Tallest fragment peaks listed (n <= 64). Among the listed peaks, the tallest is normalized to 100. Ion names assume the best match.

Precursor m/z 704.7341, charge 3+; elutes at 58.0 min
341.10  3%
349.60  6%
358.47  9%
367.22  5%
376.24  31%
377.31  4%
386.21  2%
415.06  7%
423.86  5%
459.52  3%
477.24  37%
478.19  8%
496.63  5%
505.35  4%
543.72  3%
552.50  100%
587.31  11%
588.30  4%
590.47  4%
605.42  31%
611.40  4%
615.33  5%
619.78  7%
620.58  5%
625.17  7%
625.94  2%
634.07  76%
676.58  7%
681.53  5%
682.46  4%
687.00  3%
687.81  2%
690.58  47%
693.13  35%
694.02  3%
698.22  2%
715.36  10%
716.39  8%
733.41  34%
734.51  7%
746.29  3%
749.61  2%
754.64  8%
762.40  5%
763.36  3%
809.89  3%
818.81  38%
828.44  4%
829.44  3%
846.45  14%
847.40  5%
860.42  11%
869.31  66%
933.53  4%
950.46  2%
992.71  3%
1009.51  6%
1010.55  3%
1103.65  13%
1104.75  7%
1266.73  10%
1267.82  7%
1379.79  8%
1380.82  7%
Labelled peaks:
376.24 → y1 +K(+229.16)
477.24 → y2 +T
605.42 → y3 +Q
733.41 → y4 +Q
367.22 → y4++
846.45 → y5 +I
423.86 → y5++
1009.51 → y6 +Y
505.35 → y6++
590.47 → y7++ +K(+42.01)
749.61 → y10++ +FGN
386.21 → b2 +(+229.16)-GV
615.33 → b4 +TQ
762.40 → b5 +F
933.53 → b7 +GN
1103.65 → b8 +K(+42.01)
552.50 → b8++
1266.73 → b9 +Y
634.07 → b9++
1379.79 → b10 +I
690.58 → b10++
754.64 → b11++ +Q
818.81 → b12++ +Q
869.31 → b13++ +T
715.36 → y4-H2O
587.31 → y3-H2O or a4
860.42 → b13-NH3++ or b13-H2O++
377.31 → y1 iso1
478.19 → y2 iso1
734.51 → y4 iso1
763.36 → b5 iso1
847.40 → y5 iso1
1010.55 → y6 iso1
1104.75 → b8 iso1
1267.82 → b9 iso1
1380.82 → b10 iso1
Peptide call: (+229.16)-GVTQFGNK(+42.01)YIQQTK(+229.16) (0.99)
Calculated monoisotopic mass: 2111.1781 Da
Precursor error: +1.1 ppm
Neutral mass: 2111.180 Da

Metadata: The sample was prepared from Homo sapiens. Conditions of this sample: material: cells; health: high grade serous ovarian cancer; extract: acetyl-lysine peptide enrichment (acetylome); multiplexed conditions: cell line pairs (platinum-sensitive and resistant), carboplatin 8 h, 24 h or vehicle, plus bridge channel. Enzyme: trypsin. Spectra were recorded on Orbitrap Fusion using CID fragmentation. MS2 resolution: low (0.5 m/z tolerance).